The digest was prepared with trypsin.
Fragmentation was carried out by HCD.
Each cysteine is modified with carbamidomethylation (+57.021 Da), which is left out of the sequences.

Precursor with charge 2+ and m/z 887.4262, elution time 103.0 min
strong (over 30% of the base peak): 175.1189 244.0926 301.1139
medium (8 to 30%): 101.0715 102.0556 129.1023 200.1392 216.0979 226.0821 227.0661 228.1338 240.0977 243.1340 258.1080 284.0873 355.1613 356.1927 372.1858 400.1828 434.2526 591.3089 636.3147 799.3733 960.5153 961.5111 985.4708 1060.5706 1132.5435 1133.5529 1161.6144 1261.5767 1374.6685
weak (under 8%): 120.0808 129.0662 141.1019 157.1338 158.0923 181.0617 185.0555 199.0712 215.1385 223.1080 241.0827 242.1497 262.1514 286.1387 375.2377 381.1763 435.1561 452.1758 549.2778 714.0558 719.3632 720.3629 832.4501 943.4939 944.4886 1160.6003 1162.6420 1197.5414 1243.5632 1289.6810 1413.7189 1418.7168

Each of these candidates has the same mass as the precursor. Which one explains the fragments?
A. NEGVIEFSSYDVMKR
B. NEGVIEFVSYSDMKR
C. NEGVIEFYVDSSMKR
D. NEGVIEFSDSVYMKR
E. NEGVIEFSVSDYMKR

B: NEGVIEFVSYSDMKR.

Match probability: 0.99
Marked peaks:
102.0556  imm E
120.0808  imm F
158.0923  y1-NH3
175.1189  y1
215.1385  internal IE-CO
216.0979  a2
226.0821  b2-H2O
227.0661  b2-NH3
243.1340  internal IE
244.0926  b2
284.0873  b3-NH3
286.1387  internal EGV
301.1139  b3
372.1858  a4
400.1828  b4
434.2526  y3
549.2778  y4
636.3147  y5
799.3733  y6
985.4708  y8
1132.5435  y9
1133.5529  y9 isotope
1243.5632  y10-H2O
1261.5767  y10
1374.6685  y11